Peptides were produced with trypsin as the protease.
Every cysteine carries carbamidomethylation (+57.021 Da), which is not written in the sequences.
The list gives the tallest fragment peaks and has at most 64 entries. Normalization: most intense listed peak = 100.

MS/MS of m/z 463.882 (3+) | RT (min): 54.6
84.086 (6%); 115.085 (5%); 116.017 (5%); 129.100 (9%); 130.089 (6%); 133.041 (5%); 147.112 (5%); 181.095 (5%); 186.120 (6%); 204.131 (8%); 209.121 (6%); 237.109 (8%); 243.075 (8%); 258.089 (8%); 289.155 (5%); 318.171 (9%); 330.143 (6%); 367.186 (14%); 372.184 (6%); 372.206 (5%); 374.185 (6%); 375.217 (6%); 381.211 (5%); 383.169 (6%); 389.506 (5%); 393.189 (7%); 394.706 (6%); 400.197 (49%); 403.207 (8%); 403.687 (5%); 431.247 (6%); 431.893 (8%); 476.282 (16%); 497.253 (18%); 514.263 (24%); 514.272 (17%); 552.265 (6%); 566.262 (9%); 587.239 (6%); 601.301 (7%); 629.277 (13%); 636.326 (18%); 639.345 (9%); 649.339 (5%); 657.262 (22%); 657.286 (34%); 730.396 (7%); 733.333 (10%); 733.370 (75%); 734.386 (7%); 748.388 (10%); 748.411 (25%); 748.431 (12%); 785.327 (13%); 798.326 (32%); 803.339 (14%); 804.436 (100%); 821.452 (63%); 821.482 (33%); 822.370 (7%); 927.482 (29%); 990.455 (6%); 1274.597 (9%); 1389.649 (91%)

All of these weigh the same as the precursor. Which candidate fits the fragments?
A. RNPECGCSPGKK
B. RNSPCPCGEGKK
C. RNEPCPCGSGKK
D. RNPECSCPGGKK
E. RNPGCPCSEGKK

Answer: C
Matching the b and y ions to the spectrum gives 5 for A, 1 for B, 9 for C, 5 for D and 1 for E.

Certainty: 99%
Identified fragments: y1 (147.11), y5 (476.28), y6 (636.33), y7 (733.37), y7²⁺ (367.19), y9 (990.46), b3 (400.20), b4 (497.25), b5 (657.29), y1-NH3 (130.09), b3-NH3 (383.17), a3 (372.21), p (1389.65)